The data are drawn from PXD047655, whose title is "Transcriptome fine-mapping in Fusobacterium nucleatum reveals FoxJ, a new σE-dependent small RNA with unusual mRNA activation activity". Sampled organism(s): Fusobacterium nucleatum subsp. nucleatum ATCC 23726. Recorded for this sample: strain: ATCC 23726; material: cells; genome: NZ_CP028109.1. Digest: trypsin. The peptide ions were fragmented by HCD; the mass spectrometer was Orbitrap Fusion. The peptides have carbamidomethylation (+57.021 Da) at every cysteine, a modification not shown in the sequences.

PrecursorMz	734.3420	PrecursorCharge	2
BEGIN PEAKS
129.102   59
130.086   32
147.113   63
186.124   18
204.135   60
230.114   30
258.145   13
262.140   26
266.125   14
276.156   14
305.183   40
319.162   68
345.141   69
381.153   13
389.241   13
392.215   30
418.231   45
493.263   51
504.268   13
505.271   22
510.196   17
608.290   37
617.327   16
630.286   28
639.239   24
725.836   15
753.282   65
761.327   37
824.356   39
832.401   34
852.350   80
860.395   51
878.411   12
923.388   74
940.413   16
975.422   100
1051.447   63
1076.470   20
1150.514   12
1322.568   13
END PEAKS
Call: SADRAEMVN[Deamidated]TSTGK, probability 0.99
Monoisotopic mass: 1466.6671 Da
Explained intensity: 47%
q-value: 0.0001
Observed mass: 1466.669 Da
Identified fragments: 147.113 is y1, 204.135 is y2, 305.183 is y3, 392.215 is y4, 493.263 is y5, 608.290 is y6, 630.286 is b6, 761.327 is b7, 860.395 is b8, 975.422 is b9, 1076.470 is b10, 129.102 is y1-H2O, 130.086 is y1-NH3, 186.124 is y2-H2O, 832.401 is a8, 725.836 is precursor-NH3^2